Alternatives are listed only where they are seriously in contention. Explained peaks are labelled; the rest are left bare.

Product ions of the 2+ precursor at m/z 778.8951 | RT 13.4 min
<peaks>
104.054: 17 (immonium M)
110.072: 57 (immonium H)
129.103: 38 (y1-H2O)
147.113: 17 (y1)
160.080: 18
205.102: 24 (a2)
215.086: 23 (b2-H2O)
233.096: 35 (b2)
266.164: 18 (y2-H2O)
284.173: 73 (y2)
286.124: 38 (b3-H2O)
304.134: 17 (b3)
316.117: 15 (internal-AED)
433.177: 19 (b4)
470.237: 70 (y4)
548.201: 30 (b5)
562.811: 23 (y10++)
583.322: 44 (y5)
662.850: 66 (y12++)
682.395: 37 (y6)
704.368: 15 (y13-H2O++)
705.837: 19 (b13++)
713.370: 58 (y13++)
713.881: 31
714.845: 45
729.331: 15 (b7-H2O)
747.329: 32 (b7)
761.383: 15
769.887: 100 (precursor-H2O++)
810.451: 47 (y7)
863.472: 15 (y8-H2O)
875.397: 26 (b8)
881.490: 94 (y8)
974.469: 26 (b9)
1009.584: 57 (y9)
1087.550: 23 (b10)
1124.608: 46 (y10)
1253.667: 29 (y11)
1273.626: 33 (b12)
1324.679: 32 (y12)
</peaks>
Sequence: MTAEDKAQVIGEHK (very strong, 99%)
PTMs: none
Chemical formula: C65H109N19O23S
Theoretical neutral mass: 1555.7664 Da
Error: +5.9 ppm
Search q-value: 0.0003
From protein: Small ribosomal subunit protein uS15 (rpsO, A0A4P6HI97)
Location: 3-16
Peptide ends: one end was not made by the enzyme
Stretches of unproven order: G11-E12

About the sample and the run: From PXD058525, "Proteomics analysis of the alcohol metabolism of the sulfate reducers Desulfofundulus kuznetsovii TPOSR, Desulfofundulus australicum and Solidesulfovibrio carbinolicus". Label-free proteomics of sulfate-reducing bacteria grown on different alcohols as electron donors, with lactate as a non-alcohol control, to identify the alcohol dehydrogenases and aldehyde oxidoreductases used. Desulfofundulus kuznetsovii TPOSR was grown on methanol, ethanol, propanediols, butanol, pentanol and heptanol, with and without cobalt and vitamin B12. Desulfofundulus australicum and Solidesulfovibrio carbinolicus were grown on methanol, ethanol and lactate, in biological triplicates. Experimental condition: material: cells; genotype: wild type; treatment: electron donor: methanol; dose: 20 mM; medium: sulfate basal medium with cobalt and vitamin B12; time: mid-exponential phase. For digestion, trypsin was used. For these measurements the instrument was Orbitrap Exploris 480 and fragmentation was done by HCD.